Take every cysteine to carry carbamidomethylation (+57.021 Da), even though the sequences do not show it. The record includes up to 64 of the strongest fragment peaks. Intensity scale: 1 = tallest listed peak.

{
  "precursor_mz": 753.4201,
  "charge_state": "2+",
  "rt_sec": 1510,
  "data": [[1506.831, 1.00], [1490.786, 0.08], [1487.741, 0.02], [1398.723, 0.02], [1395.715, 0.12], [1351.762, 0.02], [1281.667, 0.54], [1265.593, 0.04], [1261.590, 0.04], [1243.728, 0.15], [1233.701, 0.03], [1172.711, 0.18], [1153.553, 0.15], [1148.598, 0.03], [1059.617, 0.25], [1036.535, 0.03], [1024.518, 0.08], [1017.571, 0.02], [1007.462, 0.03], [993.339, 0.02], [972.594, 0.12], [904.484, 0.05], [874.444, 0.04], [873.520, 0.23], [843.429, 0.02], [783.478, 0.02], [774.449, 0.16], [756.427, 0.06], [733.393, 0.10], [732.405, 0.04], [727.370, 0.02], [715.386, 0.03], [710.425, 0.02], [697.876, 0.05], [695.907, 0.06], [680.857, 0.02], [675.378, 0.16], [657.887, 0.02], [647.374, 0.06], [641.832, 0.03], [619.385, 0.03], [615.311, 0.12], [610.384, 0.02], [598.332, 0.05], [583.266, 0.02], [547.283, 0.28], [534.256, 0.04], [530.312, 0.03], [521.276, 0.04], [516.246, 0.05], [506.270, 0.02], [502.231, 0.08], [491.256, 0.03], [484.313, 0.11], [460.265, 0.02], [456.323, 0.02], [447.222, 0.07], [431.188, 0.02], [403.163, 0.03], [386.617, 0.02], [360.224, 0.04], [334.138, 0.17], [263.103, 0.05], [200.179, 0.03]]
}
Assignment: DFAISVVVKPSSTR
How sure: 99%
Modified residues: none; Elemental formula: C67H112N18O21; Precursor mass error: +0.5 ppm; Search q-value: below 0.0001; Protein match: Collagen alpha-1(XV) chain (COL15A1, P39059); Organism: Homo sapiens; Neutral mass: 1504.826 Da
Peak labels:
| m/z | ion |
|---|---|
| 547.283 | y5 |
| 675.378 | y6 |
| 774.449 | y7 |
| 873.520 | y8 |
| 972.594 | y9 |
| 1059.617 | y10 |
| 530.312 | y10^2 |
| 1172.711 | y11 |
| 1243.728 | y12 |
| 695.907 | y13^2 |
| 263.103 | b2 |
| 334.138 | b3 |
| 447.222 | b4 |
| 534.256 | b5 |
| 516.246 | b5-H2O |
| 615.311 | b6-H2O |

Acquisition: Sampled organism(s): Homo sapiens. Proteins were proteolysed with trypsin. The spectra were recorded on maXis.